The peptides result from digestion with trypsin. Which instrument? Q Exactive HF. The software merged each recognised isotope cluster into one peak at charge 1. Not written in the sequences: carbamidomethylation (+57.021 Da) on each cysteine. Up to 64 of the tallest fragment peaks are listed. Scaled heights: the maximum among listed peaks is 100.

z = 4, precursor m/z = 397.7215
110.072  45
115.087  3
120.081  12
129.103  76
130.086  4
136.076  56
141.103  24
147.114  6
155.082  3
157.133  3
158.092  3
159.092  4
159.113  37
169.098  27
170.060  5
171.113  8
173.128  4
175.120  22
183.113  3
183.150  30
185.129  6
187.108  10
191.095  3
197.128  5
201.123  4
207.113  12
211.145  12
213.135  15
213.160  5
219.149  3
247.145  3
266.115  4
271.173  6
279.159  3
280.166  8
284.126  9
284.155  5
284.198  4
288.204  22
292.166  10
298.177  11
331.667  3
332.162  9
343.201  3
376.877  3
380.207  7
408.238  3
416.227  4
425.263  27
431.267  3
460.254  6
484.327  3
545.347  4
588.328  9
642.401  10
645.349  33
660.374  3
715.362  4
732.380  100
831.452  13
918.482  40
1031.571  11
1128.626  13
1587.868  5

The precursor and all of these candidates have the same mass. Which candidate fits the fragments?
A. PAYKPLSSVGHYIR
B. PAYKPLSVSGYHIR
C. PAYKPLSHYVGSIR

The peptide is PAYKPLSVSGYHIR (B). Matched b and y ions by option: 14 for A, 17 for B and 12 for C.

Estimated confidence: secure
Fragment annotation: imm H 110.072; imm Y 136.076; a2 141.103; y1-NH3 158.092; internal SV-CO 159.113; b2 169.098; internal LS-CO 173.128; y1 175.120; internal LS-H2O 183.113; internal PL-CO 183.150; internal SV 187.108; internal LS 201.123; internal PL 211.145; y3^2 213.135; b5^2 279.159; internal PLS-H2O 280.166; y2 288.204; internal YK 292.166; internal PLS 298.177; b3 332.162; y10^3 376.877; y3-NH3 408.238; y7^2 416.227; y3 425.263; b4 460.254; y4 588.328; y5 645.349; y6 732.380; y7 831.452; y8 918.482; y9 1031.571; y10 1128.626; prec 1587.868